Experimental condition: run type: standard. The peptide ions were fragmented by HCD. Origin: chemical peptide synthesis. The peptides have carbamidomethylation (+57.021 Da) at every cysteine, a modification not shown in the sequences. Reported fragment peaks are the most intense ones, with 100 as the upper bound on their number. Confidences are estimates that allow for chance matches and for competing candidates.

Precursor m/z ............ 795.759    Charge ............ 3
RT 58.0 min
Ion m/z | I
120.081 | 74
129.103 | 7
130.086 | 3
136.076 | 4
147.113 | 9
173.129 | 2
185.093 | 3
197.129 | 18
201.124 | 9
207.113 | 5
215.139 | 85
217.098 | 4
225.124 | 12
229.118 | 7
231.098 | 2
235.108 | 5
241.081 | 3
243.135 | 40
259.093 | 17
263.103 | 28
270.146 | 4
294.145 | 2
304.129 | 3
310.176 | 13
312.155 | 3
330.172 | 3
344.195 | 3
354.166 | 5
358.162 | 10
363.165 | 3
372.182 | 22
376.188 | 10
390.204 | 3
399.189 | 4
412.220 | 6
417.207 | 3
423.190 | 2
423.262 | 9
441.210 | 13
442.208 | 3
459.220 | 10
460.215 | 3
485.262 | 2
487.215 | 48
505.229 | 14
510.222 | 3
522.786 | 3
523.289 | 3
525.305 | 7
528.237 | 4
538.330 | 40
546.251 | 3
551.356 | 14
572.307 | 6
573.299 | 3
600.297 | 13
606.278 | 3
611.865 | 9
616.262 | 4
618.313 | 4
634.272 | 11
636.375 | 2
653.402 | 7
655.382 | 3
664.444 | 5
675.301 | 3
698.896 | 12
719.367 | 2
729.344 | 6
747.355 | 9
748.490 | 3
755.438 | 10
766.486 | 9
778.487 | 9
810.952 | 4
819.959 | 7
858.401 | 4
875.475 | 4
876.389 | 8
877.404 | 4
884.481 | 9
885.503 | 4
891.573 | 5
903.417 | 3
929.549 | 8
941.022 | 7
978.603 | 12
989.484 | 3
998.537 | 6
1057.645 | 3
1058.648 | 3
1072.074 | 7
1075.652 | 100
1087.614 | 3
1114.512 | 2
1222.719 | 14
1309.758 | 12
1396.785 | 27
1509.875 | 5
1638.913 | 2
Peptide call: ELFDLEEISSFPSLNIKLYK, confident
Precursor neutral mass: 2384.255 Da
Ions assigned: 1075.652 y(9)+, 215.139 a(2)+, 120.081 imm. F, 487.215 b(4)-H2O+, 538.330 y(9)++, 243.135 b(2)+, 263.103 int. FD, 1396.785 y(12)+, 259.093 int. EE, 505.229 b(4)+, 551.356 y(4)+, 1222.719 y(10)+, 310.176 y(2)+, 600.297 b(5)-H2O+, 978.603 y(8)+, 698.896 y(12)++, 1309.758 y(11)+, 225.124 b(2)-H2O+, 376.188 int. LFD, 755.438 y(13)++, 358.162 int. DLE, 747.355 b(6)+, 423.262 y(3)+, 201.124 int. IS, 884.481 y(15)++, 611.865 y(10)++, 147.113 y(1)+, 778.487 y(6)+, 876.389 b(7)+, 525.305 int. PSLNI, 653.402 int. PSLNIK, 1072.074 y(18)++, 129.103 y(1)-H2O+, 941.022 y(16)++, 819.959 y(14)++, 229.118 int. DL, 729.344 b(6)-H2O+, 998.537 y(17)++, 412.220 int. PSLN, 235.108 int. SF, 891.573 y(7)+, 1509.875 y(13)+, 207.113 int. SF-CO, 664.444 y(5)+, 810.952 y(14)-H2O++, 217.098 int. SF-H2O, 875.475 y(15)-H2O++, 136.076 imm. Y, 618.313 b(5)+, 858.401 b(7)-H2O+, 989.484 b(8)+, 1058.648 y(9)-H2O+ 13C, 1057.645 y(9)-H2O+, 241.081 int. EE-H2O, 655.382 y(11)++, 185.093 int. PS, 390.204 b(3)+, 130.086 y(1)-NH3+, 485.262 int. LEEI, 719.367 a(6)+, 231.098 int. EE-CO, 1638.913 y(14)+, 173.129 int. IS-CO